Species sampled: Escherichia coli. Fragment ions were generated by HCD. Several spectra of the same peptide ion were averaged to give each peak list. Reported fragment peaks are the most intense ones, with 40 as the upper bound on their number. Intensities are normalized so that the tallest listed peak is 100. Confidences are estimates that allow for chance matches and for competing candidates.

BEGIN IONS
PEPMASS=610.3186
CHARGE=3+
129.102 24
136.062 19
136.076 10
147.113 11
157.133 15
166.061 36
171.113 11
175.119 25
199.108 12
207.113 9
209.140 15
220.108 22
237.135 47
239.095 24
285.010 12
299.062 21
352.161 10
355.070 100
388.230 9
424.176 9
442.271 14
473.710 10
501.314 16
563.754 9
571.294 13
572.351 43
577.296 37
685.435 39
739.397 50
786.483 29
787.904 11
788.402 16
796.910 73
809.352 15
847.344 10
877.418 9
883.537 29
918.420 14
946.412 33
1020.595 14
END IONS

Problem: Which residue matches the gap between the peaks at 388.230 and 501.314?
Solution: The interval measures 113.084 and matches leucine or isoleucine (L/I), residue mass 113.084.

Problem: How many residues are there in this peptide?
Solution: The peptide has 16 residues.

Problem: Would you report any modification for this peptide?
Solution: No modification to report.

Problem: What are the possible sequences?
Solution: VHDGERDHPTIALVNR
Confidence: 99%

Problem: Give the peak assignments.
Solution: int(PT-CO) 171.113, y1 175.119, int(PT) 199.108, a2 209.140, b2 237.135, b3 352.161, y3 388.230, y8 2+ 442.271, b8 2+ 473.710, y4 501.314, b10-H2O 2+ 563.754, y5 572.351, y15 3+ 577.296, y6 685.435, y13 2+ 739.397, y7 786.483, y14-H2O 2+ 787.904, y14-NH3 2+ 788.402, y14 2+ 796.910, b7 809.352, y8 883.537, a8 918.420, b8 946.412, y9 1020.595